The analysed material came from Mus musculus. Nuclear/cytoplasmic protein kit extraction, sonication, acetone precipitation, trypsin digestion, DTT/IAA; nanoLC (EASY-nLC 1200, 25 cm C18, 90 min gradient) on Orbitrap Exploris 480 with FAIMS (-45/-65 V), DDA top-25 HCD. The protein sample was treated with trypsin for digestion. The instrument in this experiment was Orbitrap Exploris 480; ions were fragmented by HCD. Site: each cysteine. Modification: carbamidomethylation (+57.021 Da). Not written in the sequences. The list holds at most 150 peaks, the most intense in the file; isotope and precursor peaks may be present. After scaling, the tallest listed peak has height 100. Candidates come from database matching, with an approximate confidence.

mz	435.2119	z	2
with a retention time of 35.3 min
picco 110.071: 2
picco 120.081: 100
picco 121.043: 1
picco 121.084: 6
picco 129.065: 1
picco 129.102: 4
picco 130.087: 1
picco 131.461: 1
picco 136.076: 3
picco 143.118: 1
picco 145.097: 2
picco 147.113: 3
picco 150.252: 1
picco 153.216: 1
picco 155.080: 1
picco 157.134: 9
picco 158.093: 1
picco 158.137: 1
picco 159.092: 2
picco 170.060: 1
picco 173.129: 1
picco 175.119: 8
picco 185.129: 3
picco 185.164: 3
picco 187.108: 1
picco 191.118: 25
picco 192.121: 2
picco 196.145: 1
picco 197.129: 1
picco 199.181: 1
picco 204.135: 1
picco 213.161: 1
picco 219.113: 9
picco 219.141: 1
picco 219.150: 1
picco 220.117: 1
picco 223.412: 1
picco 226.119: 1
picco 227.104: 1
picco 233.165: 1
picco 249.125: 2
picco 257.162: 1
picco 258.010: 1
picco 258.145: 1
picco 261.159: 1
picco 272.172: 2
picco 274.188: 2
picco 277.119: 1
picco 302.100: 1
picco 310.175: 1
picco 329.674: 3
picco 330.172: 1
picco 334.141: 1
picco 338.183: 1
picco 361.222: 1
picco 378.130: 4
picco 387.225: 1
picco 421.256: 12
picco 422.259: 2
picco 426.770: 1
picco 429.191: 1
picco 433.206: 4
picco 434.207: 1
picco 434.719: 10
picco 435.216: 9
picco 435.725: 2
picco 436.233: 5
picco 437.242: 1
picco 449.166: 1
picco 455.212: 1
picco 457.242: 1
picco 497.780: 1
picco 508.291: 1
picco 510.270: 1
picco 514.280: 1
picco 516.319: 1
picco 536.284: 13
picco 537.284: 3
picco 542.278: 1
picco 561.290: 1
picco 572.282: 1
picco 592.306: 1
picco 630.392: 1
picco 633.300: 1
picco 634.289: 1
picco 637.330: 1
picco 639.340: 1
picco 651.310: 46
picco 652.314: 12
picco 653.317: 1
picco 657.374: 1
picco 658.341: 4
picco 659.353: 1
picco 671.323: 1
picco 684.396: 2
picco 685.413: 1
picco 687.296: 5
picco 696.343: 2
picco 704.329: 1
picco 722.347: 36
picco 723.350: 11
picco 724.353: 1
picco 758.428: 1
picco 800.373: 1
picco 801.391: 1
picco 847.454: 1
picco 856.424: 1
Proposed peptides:
#1 FADDFVR (prob. 99%)
PTMs: none; Chemical formula: C40H56N10O12; Error: +1.5 ppm; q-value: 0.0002; Termini: one end was not made by the enzyme; Residues whose order the peaks leave open: none
Marked peaks: imm(F) 120.081, imm(F) iso1 121.084, y1-NH3 158.093, y1 175.119, a2 191.118, a2 iso1 192.121, b2 219.113, b2 iso1 220.117, y2-NH3 257.162, y2 274.188, int. ADD 302.100, b3 334.141, int. DDF 378.130, y3 421.256, y3 iso1 422.259, precursor 2+ 435.216, b4 449.166, y4 536.284, y4 iso1 537.284, y5-H2O 633.300, y5-NH3 634.289, y5 651.310, y5 iso1 652.314, y5 iso2 653.317, y6 722.347, y6 iso1 723.350, y6 iso2 724.353